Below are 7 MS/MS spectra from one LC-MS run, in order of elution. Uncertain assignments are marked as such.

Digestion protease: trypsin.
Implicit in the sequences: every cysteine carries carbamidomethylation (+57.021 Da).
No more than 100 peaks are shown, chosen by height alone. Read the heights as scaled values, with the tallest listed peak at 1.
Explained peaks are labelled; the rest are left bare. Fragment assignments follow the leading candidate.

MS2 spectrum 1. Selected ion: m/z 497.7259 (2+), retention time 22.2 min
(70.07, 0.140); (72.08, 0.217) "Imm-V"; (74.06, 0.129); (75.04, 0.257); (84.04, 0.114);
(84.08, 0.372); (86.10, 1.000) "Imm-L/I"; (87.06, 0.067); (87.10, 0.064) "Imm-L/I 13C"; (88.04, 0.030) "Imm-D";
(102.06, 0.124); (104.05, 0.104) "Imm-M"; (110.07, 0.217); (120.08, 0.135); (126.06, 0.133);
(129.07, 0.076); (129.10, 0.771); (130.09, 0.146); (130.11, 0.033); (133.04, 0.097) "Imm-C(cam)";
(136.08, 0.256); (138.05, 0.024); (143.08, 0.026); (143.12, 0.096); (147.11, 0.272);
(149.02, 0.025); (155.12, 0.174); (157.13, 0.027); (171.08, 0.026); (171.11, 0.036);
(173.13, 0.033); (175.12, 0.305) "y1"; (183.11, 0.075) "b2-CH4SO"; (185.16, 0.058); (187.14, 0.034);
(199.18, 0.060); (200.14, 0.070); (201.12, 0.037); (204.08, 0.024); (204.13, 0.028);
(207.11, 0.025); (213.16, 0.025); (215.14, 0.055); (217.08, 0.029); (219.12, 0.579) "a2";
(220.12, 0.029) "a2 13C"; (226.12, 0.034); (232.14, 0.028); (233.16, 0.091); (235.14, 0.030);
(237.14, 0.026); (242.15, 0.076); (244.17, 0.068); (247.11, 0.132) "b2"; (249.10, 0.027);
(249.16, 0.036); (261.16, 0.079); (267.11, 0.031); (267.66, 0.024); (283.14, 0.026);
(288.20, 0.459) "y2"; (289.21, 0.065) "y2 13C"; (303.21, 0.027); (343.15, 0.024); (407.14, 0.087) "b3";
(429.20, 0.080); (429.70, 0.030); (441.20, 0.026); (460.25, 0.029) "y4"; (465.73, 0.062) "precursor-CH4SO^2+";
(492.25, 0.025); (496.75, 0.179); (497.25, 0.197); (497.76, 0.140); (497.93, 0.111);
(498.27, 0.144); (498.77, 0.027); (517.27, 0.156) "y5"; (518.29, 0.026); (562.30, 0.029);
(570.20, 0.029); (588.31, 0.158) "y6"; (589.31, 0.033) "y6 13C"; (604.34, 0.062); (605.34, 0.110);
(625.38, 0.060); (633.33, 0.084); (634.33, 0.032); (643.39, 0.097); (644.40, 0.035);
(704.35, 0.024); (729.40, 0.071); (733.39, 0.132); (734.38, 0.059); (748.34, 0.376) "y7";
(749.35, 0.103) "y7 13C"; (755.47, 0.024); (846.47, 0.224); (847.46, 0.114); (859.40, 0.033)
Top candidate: M(+15.99)VCAGGDIR - 99%

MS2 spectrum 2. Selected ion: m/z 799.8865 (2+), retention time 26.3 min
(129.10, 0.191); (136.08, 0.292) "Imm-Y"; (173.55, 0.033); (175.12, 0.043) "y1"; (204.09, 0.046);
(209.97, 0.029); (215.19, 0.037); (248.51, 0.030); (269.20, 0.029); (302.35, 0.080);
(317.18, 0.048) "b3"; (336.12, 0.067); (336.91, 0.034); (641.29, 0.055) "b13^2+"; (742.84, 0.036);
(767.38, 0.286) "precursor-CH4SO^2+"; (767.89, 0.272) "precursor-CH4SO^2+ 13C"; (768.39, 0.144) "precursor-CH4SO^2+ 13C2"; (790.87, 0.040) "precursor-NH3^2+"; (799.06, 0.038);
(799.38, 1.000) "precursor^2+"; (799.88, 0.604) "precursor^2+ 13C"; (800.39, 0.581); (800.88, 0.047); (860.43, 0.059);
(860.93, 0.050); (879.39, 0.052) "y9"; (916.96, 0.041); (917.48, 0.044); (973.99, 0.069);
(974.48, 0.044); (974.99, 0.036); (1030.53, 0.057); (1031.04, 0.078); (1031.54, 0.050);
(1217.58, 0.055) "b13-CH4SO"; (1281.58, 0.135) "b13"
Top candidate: KSTPYAAGM(+15.99)AAESAAR isolated at M+1 - 80%

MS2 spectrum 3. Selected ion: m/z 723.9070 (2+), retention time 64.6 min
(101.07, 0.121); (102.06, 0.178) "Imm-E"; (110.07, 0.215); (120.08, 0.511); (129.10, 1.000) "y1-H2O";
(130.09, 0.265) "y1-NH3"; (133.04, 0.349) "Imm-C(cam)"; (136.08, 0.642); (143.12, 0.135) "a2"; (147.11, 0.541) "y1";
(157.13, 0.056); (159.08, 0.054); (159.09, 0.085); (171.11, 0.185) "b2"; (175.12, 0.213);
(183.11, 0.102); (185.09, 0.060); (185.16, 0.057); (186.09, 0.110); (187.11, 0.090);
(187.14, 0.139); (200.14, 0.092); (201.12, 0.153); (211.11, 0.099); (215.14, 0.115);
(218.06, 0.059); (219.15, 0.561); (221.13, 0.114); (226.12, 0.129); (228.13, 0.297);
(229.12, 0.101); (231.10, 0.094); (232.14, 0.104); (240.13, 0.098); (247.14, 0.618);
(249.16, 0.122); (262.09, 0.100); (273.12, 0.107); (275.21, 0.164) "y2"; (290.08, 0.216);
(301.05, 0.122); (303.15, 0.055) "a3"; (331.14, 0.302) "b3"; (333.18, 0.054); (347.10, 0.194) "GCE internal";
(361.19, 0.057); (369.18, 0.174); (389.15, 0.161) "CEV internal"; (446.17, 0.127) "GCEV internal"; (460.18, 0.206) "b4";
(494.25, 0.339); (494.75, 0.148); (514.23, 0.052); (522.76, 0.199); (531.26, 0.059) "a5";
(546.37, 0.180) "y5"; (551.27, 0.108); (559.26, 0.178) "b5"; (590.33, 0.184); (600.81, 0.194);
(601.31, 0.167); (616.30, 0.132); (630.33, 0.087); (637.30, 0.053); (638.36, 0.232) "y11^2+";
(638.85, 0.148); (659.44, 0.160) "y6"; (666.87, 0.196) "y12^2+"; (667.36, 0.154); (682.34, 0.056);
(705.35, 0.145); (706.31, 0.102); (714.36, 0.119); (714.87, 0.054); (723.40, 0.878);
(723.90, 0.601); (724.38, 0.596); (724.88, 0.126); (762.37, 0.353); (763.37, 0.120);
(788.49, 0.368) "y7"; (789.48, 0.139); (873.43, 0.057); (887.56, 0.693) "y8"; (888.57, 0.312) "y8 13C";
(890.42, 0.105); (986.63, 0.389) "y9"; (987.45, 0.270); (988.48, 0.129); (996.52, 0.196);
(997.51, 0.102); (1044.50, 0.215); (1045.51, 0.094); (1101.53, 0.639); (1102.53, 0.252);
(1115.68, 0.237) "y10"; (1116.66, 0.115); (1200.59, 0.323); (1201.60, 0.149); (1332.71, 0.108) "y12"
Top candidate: LGCEVVEISALKK isolated at M+1 - 99%

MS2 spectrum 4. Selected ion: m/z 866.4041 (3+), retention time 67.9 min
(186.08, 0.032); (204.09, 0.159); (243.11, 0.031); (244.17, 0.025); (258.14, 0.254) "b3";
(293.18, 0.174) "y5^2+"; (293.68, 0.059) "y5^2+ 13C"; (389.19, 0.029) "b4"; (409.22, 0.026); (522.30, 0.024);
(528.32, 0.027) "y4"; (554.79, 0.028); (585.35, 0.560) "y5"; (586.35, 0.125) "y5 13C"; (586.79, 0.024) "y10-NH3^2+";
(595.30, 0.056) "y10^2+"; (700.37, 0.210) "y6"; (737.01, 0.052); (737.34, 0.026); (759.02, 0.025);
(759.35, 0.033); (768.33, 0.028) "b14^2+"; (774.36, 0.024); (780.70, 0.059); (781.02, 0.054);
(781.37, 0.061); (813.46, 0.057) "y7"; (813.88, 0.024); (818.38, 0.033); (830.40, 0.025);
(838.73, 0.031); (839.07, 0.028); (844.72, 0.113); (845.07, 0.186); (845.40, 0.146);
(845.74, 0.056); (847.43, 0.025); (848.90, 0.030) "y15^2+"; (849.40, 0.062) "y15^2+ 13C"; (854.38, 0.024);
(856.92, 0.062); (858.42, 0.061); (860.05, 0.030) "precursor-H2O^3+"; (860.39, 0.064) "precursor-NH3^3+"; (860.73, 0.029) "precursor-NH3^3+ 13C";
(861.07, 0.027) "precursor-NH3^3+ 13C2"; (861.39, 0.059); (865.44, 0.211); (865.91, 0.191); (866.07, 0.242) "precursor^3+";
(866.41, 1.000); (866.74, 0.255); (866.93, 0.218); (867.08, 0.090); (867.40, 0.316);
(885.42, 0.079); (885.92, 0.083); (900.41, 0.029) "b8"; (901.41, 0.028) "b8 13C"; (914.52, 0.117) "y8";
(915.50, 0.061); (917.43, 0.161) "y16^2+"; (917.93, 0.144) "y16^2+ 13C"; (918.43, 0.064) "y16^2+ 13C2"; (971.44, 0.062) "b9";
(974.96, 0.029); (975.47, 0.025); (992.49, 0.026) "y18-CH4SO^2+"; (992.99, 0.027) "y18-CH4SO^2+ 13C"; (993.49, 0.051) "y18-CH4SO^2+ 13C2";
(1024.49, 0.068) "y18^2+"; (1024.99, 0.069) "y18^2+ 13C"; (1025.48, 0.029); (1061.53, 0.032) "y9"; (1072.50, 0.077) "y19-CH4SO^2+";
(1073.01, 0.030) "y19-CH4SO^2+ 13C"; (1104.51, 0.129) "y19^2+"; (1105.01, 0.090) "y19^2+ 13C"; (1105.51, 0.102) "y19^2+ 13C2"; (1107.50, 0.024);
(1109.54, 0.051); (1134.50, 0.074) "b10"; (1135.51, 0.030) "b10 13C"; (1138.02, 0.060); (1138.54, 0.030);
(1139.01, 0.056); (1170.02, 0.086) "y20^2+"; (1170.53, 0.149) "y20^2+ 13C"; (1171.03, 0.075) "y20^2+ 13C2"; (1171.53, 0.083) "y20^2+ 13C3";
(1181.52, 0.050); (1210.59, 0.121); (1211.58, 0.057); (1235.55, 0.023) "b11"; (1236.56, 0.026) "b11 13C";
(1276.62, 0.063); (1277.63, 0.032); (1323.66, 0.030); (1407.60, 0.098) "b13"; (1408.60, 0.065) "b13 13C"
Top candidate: SGIMCTIHAYTGDQM(+15.99)TLDGPQRK isolated at M+1 - 99%

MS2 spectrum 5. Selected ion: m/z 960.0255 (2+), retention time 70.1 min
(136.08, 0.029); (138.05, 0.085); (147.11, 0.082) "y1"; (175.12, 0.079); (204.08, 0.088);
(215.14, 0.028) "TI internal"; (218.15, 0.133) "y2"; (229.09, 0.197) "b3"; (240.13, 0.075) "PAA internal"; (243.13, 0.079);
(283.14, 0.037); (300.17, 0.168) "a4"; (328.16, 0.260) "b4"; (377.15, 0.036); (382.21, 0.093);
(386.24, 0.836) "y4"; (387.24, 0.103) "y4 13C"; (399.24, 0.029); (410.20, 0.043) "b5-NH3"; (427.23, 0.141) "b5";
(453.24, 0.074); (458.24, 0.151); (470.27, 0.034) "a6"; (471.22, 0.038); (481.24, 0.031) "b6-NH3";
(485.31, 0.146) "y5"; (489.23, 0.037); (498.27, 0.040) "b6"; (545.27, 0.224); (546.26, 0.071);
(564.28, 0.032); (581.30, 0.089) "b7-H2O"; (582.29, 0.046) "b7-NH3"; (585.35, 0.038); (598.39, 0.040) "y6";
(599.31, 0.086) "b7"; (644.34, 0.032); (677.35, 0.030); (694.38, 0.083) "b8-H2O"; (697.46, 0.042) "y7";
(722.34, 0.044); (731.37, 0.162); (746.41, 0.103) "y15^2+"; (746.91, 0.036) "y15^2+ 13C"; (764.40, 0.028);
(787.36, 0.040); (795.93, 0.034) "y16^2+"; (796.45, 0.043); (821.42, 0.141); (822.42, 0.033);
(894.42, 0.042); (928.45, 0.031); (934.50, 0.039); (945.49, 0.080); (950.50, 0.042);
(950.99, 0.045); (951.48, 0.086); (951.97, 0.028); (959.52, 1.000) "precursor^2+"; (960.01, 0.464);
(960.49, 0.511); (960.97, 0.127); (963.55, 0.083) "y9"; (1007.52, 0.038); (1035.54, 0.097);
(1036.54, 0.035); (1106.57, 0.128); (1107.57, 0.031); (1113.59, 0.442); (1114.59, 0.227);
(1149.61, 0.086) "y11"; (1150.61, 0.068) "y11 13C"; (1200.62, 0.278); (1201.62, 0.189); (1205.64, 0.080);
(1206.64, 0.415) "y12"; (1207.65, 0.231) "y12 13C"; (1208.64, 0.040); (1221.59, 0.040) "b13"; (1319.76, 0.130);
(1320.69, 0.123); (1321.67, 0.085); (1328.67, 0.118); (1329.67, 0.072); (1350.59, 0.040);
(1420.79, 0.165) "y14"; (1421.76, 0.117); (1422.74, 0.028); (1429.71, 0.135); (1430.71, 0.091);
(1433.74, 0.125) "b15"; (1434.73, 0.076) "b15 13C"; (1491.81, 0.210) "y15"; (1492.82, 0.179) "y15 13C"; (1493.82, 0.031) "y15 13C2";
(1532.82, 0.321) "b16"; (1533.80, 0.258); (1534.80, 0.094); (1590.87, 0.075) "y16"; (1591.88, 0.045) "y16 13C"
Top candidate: GGNVVATIGGEHEVIVPAAK isolated at M+1 - 99%

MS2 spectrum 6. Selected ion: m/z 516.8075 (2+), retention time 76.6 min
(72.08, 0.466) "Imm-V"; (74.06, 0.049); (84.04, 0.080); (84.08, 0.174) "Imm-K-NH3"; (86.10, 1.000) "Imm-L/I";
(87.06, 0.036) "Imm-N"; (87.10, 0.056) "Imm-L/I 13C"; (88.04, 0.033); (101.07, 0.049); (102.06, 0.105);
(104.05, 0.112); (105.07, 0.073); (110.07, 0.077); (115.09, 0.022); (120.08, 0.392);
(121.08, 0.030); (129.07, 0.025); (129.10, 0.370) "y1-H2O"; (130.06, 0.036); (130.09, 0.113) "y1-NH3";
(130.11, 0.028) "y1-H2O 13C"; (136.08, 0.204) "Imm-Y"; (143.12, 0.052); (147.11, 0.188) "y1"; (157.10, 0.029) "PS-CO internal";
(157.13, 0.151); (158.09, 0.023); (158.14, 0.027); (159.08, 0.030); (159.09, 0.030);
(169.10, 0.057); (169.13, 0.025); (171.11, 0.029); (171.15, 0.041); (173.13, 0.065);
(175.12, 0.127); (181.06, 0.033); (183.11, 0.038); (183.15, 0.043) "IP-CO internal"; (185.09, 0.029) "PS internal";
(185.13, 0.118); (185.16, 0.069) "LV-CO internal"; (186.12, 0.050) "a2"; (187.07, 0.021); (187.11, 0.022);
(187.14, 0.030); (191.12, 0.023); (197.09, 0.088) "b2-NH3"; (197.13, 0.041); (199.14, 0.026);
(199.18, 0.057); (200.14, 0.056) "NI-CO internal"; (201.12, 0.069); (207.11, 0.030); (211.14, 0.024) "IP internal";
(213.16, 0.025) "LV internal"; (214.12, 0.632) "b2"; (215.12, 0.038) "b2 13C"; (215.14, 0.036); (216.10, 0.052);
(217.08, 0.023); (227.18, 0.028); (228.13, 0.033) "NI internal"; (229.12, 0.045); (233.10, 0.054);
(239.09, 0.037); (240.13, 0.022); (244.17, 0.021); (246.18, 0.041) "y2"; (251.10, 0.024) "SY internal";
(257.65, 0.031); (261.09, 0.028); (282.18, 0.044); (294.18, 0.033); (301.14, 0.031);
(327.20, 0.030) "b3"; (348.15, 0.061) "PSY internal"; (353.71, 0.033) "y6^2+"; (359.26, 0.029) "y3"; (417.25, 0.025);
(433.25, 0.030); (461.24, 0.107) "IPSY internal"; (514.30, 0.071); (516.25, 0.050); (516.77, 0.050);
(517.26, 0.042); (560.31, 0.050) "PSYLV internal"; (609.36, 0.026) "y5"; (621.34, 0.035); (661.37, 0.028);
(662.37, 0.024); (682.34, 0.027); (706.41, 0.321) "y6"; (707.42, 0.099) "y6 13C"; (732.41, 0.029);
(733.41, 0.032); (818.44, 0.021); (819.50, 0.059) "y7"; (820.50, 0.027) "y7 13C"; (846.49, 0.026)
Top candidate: VNIPSYLVK - 99%

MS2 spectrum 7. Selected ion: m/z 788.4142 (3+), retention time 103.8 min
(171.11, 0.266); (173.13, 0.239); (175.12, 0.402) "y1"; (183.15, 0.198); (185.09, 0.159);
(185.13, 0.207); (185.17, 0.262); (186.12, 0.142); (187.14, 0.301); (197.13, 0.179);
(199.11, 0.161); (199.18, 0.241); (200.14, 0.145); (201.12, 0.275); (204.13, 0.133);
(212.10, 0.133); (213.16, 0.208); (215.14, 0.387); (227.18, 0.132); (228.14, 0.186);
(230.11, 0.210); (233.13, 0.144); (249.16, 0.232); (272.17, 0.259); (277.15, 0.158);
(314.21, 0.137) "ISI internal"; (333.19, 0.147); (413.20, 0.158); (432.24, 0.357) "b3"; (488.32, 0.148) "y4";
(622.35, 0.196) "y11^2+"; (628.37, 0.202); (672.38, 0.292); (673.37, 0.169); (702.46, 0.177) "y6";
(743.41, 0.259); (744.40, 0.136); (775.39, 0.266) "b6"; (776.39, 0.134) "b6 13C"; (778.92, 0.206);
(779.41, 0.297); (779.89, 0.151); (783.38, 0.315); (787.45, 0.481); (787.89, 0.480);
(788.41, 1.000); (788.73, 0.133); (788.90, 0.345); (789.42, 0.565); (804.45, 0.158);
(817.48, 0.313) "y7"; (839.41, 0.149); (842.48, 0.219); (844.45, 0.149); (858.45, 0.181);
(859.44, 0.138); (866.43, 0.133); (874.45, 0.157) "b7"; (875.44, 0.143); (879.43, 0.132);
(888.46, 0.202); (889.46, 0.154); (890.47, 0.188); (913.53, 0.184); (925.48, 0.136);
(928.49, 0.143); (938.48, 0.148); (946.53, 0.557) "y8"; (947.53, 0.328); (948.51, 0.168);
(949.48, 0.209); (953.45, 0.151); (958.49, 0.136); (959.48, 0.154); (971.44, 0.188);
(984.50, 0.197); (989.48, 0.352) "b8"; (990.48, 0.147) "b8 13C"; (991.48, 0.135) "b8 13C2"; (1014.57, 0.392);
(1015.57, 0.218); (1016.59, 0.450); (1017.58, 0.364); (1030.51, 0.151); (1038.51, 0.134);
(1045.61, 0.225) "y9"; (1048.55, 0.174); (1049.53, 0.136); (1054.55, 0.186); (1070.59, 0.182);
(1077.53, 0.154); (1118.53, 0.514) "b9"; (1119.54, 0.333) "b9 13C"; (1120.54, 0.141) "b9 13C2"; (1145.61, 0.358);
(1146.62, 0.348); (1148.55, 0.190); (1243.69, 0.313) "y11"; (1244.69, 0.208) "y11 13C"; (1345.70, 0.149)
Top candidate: RFQPVM(+15.99)VDEPTVEDTISILR isolated at M+2 - 90%; or RFQP(+15.99)VMVDEPTVEDTISILR isolated at M+2 - 5%
Positional isomers that this scan does not fully resolve.